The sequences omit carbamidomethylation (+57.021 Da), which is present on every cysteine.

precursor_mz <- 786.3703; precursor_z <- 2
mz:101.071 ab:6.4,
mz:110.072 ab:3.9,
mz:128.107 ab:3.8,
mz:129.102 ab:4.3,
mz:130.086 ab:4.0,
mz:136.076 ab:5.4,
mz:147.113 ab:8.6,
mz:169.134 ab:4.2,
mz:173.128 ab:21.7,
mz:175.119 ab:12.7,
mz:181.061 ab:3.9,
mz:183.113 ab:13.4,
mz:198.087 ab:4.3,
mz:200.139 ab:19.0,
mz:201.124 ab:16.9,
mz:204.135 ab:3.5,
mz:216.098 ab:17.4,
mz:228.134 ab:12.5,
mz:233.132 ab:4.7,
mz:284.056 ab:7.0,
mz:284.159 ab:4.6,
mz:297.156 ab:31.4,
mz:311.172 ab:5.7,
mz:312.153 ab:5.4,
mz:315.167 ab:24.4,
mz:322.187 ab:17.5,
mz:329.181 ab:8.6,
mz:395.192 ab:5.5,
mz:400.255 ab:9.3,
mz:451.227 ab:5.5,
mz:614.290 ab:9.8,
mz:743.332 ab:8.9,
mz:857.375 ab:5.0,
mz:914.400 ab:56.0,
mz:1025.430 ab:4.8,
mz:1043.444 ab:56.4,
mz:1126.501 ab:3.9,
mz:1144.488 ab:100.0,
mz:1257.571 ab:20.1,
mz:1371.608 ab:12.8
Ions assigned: 136.08 Imm-Y | 173.13 a2+ | 175.12 y1+ | 183.11 b2-H2O+ | 198.09 int. TN-H2O | 200.14 int. NL-CO | 201.12 b2+ | 216.10 int. TN | 228.13 int. NL | 297.16 b3-H2O+ | 311.17 int. TNL-H2O | 315.17 b3+ | 322.19 y2+ | 329.18 int. TNL | 451.23 y3+ | 614.29 y4+ | 743.33 y5+ | 857.38 y6+ | 914.40 y7+ | 1025.43 y8-H2O+ | 1043.44 y8+ | 1144.49 y9+ | 1257.57 y10+ | 1371.61 y11+
Best match: VTNLTEGNEYEFR
Estimated confidence: 0.99
Other contenders: none
PTMs: none
Monoisotopic mass: 1570.7264 Da
Error: -0.2 ppm
Bonds covered: 11 of 12
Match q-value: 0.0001
Protein match: Titin isoform X1 (ttn.2, A0AC58GHF7)
Position in protein: 26909-26921
Protein's organism: Danio rerio
Neutral mass: 1570.726 Da
Residues the ladder does not order: V1-T2

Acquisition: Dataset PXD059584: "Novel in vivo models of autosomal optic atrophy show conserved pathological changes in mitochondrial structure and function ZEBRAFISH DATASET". The sample was obtained from Danio rerio. Sample details: material: larval heads. Cleaved with trypsin. Which instrument? Q Exactive. Note that fragments of known charge are reported as if singly charged.